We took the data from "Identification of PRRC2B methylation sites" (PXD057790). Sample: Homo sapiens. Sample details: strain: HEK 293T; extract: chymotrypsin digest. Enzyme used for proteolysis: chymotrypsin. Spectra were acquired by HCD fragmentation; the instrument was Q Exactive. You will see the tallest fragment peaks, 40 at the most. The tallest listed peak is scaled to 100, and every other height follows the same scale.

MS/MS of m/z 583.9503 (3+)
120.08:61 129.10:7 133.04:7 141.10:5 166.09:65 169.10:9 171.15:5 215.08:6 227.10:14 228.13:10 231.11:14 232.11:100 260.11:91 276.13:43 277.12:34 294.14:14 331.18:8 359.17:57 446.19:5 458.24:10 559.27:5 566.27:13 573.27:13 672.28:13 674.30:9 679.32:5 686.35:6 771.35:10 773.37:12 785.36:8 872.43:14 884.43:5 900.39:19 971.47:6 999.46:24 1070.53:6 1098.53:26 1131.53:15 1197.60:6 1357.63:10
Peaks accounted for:
* 166.09 = y1
* 294.14 = y2
* 260.11 = b2
* 359.17 = b3
* 458.24 = b4
* 573.27 = b5
* 686.35 = b6
* 1131.53 = b10
* 566.27 = b10^2+
* 1357.63 = b12
* 679.32 = b12^2+
* 276.13 = y2-H2O
* 277.12 = y2-NH3
* 133.04 = a1
* 232.11 = a2
* 331.18 = a3
* 227.10 = int. PE
* 228.13 = int. VQ
* 446.19 = int. SKDD
* 120.08 = imm F
Proposed sequence: C(+57.02)VVVDISKDDPEVQF (99%)
Mods: carbamidomethylation on C1
Theoretical neutral mass: 1748.8291 Da
Intensity explained: 74%
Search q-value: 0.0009
Stretches of unproven order: C1-V2, S7-D10, P11-E12